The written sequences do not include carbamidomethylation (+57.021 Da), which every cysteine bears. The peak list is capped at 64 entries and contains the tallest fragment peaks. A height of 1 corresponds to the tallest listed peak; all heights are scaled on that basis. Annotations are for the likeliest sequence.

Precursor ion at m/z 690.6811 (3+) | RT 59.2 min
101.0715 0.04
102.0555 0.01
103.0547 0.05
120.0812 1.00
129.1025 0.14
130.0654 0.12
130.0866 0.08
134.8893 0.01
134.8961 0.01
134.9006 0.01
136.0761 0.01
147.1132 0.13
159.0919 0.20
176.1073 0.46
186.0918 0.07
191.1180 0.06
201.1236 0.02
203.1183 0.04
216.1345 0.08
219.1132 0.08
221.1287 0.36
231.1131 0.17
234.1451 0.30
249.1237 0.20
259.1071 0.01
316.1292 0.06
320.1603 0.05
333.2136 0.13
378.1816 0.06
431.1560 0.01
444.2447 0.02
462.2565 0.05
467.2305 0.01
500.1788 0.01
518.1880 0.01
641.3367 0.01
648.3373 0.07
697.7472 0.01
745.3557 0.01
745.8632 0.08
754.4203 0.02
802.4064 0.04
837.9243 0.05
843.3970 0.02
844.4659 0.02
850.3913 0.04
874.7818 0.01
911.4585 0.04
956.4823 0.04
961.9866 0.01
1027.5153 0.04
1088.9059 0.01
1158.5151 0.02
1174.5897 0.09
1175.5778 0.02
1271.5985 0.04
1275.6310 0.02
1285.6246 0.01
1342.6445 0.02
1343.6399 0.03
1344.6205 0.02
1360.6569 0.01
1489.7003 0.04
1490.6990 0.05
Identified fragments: 101.0715 imm Q, 102.0555 imm E, 120.0812 imm F, 129.1025 y1-H2O, 130.0866 y1-NH3, 147.1132 y1, 159.0919 imm W, 191.1180 int(FA-CO), 216.1345 y2-H2O, 219.1132 int(FA), 221.1287 a2, 231.1131 b2-H2O, 234.1451 y2, 249.1237 b2, 316.1292 int(WE), 320.1603 int(TFA), 333.2136 y3, 378.1816 b3-H2O, 431.1560 int(DWE), 444.2447 y4-H2O, 462.2565 y4, 467.2305 b4, 518.1880 int(SDWE), 648.3373 y5, 745.3557 y6-H2O, 745.8632 y13^2, 802.4064 y14^2, 837.9243 y15^2, 850.3913 y7, 911.4585 y16^2, 961.9866 y17^2
Plausible peptides:
  FTFALGREGLQSDWEVSK, near certain
Modified residues: none | Molecular formula: C94H140N24O29 | Theoretical neutral mass: 2069.0218 Da | Error: -0.2 ppm | Backbone bonds with an ion: 11 of 17 | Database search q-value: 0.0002 | From protein: Cadherin-17 (Cdh17, Q9R100) | Location: 702-719 | Protein's organism: Mus musculus

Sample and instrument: The sample material stems from Mus musculus. Cleavage enzyme: trypsin. Fragmentation was carried out by HCD.